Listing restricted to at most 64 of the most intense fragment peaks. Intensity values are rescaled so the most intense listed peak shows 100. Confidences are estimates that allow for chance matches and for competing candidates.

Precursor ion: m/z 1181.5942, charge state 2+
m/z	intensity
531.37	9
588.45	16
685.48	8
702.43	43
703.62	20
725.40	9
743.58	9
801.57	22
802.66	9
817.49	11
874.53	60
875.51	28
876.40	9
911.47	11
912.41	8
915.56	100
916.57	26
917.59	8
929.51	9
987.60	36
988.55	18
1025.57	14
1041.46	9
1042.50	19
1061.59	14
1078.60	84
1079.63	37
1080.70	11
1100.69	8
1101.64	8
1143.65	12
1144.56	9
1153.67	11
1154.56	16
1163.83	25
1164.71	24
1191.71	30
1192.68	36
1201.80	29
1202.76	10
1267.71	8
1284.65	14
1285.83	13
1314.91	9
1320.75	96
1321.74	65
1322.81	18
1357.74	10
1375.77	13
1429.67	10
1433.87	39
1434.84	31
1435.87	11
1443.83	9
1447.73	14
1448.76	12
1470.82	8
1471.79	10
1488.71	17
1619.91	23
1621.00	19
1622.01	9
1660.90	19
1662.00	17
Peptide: IGVEDNDWIELYNVNGTIAAR (fairly high, 90%)
Mods: none; Elemental formula: C104H160N28O35; Precursor error: +5.8 ppm; Share of listed intensity explained: 64%; Backbone bonds with an ion: 10 of 20; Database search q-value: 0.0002
Assigned peaks: 915.56: y9, 1320.75: y12, 1078.60: y10, 1321.74: y12+i, 702.43: y7, 1433.87: y13, 1079.63: y10+i, 1434.84: y13+i, 1191.71: y11, 916.57: y9+i, 1619.91: y14, 801.57: y8, 703.62: y7+i, 1660.90: b14, 1042.50: b9, 1621.00: y14+i, 1662.00: b14+i, 588.45: y6, 1154.56: b10-NH3, 1061.59: y10-NH3, 1284.65: b11, 1025.57: b9-NH3, 1447.73: b12, 1285.83: b11+i, 1448.76: b12+i, 1153.67: b10-H2O, 911.47: b8-H2O, 1429.67: b12-H2O, 725.40: b7-H2O, 929.51: b8, 802.66: y8+i, 531.37: y5, 1267.71: b11-NH3

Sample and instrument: Species listed for the study: Bathymodiolus thermophilus and Bathymodiolus azoricus. Recorded for this sample: material: gill tissue. Protease used: trypsin. Expect fragment mass errors of up to 0.5 m/z.